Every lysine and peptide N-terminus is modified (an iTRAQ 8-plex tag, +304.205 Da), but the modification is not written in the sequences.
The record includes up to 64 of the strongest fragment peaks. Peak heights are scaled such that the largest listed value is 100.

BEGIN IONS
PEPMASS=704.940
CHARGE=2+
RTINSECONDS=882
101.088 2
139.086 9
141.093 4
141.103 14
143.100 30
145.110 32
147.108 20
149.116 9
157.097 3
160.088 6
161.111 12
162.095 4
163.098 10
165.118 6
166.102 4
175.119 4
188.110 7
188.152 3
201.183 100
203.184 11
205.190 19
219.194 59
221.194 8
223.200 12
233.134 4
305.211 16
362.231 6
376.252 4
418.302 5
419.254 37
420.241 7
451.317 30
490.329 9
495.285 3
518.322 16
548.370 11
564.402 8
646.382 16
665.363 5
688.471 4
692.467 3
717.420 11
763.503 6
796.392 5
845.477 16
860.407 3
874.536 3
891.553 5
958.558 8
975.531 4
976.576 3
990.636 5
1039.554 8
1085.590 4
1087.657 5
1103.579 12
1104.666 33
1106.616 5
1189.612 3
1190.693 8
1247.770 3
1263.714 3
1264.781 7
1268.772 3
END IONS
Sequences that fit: {"NNLAQLK": "98%"}
Mods: only the fixed ones
Chemical formula: C48[13C]14H109N17[15N]2O17
Calculated monoisotopic mass: 1407.8659 Da
Intensity explained: 21%
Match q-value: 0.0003
Fragment assignments: 451.317 = y1 | 564.402 = y2 | 692.467 = y3 | 763.503 = y4 | 990.636 = y6 | 419.254 = b1 | 646.382 = b3 | 717.420 = b4 | 845.477 = b5 | 958.558 = b6 | 305.211 = tag ion

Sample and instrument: Sample: Acanthochromis polyacanthus. Recorded for this sample: material: whole brain; time: juvenile, 5 weeks old; extract: protein, tryptic peptides, SCX fractionated; mixed channels: control and elevated CO2 (short-term, long-term, inter-generational) for sensitive and tolerant parental phenotypes. Proteins were proteolysed with trypsin. Mass spectrometer: Q Exactive HF.